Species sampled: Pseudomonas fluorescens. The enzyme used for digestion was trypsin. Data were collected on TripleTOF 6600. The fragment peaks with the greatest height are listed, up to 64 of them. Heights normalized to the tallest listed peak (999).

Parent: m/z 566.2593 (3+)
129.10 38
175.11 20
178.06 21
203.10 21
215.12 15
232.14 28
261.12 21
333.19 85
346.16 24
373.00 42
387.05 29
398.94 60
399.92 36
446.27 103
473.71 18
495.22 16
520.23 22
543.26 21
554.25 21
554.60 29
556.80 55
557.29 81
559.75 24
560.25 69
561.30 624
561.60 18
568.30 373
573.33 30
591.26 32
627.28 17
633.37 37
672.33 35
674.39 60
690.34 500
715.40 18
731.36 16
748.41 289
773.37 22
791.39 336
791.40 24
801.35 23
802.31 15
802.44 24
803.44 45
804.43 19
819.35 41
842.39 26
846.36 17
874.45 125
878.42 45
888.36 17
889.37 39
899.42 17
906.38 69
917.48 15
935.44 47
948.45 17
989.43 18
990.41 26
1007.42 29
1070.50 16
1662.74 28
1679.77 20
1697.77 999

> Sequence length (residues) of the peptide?
Residues: 16.

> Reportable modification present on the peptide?
The answer is no.

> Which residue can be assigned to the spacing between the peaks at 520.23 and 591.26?
Observed difference: 71.03. Matching residue: alanine (A). Residue mass: 71.04.

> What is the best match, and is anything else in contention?
MKMEAGNGSTEDLTGR
Match confidence: 0.99
Next best: -

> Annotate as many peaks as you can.
y2 (232.14), y3 (333.19), y4 (446.27), y5 (561.30), y6 (690.34), y7 (791.39), y8 (878.42), y9 (935.44), b4 (520.23), b5 (591.26), b8 (819.35), b9 (906.38), b10 (1007.42), y4-NH3++ (215.12), y6-H2O (672.33), y7-H2O (773.37), b8-NH3 (802.31), b9-H2O (888.36), b10-H2O (989.43), b10-NH3 (990.41), prec-H2O+++ (560.25)

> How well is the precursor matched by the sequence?
By calculation the m/z is 566.2591, which means an error of +0.3 ppm.

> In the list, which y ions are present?
y2, y3, y4, y5, y6, y7, y8 and y9.

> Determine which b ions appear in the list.
b4, b5, b8, b9 and b10.

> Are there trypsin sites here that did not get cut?
Total missed: 1 (after K2).